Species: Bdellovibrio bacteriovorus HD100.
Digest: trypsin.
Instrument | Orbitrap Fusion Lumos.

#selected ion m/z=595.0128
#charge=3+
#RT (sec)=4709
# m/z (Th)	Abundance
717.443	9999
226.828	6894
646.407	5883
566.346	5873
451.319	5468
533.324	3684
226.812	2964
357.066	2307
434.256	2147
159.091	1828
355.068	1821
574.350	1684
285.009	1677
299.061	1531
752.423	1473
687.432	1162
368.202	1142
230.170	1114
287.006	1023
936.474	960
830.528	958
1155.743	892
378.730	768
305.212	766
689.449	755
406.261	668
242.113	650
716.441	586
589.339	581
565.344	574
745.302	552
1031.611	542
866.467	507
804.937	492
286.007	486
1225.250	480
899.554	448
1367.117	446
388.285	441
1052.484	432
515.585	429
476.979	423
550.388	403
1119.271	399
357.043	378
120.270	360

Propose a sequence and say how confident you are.
[TMTpro]-EVLAISNWDK[TMTpro]
Reliability: confident
Alternative assignments: none

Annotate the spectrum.
451.319: y1, 566.346: y2, 752.423: y3, 866.467: y4, 434.256: b1, 533.324: b2, 646.407: b3, 717.443: b4, 830.528: b5, 1031.611: b7, 368.202: y3-NH3^2+, 936.474: y5-NH3, 899.554: b6-H2O, 406.261: a1, 689.449: a4, 589.339: prec-NH3^3+, 159.091: immonium W, 305.212: whole tag

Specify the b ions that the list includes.
b1, b2, b3, b4, b5 and b7.

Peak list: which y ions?
y1, y2, y3 and y4.

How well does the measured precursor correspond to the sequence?
Calculation gives m/z 595.0130, hence an error of -0.4 ppm.